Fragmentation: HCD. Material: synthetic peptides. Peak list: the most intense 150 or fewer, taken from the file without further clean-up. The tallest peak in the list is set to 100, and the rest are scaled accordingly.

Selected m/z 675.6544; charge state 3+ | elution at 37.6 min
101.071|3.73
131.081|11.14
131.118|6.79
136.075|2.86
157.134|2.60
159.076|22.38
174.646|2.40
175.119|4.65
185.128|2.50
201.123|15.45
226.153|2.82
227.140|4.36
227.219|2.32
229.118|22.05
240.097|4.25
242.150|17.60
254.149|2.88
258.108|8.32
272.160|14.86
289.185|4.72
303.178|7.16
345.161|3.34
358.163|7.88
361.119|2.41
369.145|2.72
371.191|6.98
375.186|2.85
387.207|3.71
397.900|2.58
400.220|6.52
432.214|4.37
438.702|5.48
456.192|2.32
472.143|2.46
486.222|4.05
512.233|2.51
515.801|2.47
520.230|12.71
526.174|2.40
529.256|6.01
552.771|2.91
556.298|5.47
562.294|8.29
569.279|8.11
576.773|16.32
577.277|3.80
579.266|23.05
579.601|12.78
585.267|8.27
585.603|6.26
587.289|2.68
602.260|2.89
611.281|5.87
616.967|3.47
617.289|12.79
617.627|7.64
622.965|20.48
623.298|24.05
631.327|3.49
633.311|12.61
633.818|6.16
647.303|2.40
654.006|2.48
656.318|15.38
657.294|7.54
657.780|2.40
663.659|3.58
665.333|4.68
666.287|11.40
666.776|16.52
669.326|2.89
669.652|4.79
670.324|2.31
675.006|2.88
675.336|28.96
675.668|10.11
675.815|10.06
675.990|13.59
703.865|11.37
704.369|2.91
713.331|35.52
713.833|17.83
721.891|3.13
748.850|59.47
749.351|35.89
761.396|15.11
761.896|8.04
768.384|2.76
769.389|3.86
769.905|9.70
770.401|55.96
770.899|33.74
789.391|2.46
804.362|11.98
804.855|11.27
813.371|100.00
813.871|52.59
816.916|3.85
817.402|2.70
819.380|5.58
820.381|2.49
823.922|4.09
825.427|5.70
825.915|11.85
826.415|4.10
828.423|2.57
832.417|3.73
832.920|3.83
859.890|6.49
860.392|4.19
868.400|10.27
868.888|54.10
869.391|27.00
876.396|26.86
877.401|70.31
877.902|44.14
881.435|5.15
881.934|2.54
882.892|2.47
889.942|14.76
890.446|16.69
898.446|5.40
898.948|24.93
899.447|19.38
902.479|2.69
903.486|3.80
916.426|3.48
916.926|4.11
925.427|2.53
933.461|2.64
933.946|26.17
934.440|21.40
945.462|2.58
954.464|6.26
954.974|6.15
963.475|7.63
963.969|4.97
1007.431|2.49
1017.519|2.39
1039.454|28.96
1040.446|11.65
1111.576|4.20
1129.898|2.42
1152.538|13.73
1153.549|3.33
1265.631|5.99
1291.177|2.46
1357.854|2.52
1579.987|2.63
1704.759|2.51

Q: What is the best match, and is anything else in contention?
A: SALQEAC(cam)LLYGYSHEQR
P(correct): 99%
Could also be: none

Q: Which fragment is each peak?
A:
imm(Q): 101.071
a2: 131.081
imm(Y): 136.075
int(AL-CO): 157.134
b2: 159.076
y1: 175.119
int(AL): 185.128
int(QE-H2O): 240.097
int(LQ): 242.150
b3-H2O: 254.149
int(QE): 258.108
b3: 272.160
y2: 303.178
int(AC(cam)L): 345.161
int(EAC(cam)): 361.119
int(LQE): 371.191
int(C(cam)LL): 387.207
b4: 400.220
y3: 432.214
y7++: 438.702
b5-NH3: 512.233
y8++: 520.230
b5: 529.256
y4: 569.279
y9++: 576.773
y9++ 13C: 577.277
y14+++: 585.267
y14+++ 13C: 585.603
y15+++: 622.965
y15+++ 13C: 623.298
y10++: 633.311
y10++ 13C: 633.818
y5: 656.318
parent-H2O+++: 669.652
y11++: 713.331
y11++ 13C: 713.833
y12++: 748.850
y12++ 13C: 749.351
y13-H2O++: 804.362
y13++: 813.371
y13++ 13C: 813.871
y6: 819.380
y6 13C: 820.381
y14-H2O++: 868.400
y14-NH3++: 868.888
y14-NH3++ 13C: 869.391
y7: 876.396
y14++: 877.401
y14++ 13C: 877.902
y15-NH3++: 925.427
y15++: 933.946
y15++ 13C: 934.440
y8: 1039.454
y9: 1152.538
y9 13C: 1153.549
y10: 1265.631
b15-H2O: 1704.759